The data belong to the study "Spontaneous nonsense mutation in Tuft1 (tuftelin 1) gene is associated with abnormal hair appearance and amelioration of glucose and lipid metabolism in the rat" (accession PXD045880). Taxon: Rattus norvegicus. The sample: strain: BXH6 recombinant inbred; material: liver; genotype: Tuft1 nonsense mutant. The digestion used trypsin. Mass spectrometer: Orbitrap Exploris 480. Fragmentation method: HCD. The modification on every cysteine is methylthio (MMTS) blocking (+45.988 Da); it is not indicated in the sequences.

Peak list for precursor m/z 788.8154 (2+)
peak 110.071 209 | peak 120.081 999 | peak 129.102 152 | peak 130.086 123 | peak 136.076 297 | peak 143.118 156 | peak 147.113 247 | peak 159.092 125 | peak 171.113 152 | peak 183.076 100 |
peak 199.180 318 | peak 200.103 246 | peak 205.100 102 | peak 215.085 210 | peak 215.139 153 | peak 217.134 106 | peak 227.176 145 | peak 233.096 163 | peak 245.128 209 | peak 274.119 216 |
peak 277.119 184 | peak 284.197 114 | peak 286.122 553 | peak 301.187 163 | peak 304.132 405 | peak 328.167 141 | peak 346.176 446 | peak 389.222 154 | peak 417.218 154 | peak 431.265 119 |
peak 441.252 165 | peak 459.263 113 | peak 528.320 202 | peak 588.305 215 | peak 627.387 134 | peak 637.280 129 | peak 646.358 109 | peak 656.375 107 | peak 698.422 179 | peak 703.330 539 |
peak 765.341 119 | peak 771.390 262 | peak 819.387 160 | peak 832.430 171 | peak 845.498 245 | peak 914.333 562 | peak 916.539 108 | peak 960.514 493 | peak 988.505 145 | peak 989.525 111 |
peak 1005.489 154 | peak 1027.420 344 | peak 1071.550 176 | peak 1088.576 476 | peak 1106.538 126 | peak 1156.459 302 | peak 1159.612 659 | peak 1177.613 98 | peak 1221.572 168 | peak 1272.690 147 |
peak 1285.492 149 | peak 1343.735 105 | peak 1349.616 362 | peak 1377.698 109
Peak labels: 147.11 y1 +K | 637.28 y5 | 765.34 y6 +Q | 914.33 y7 +C | 1027.42 y8 +L | 1156.46 y9 +E | 1285.49 y10 +E | 129.10 y1-H2O | 130.09 y1-NH3 | 274.12 b3-H2O | 120.08 imm(F)
ID: GSFEELCQNQCVK
Conf.: very high, 99%
Other possibilities: nothing close
PTMs: only the fixed ones
Elemental formula: C63H101N17O22S4
Matched intensity: 23%
Backbone bonds with an ion: 7 of 12
Precursor neutral mass: 1575.616 Da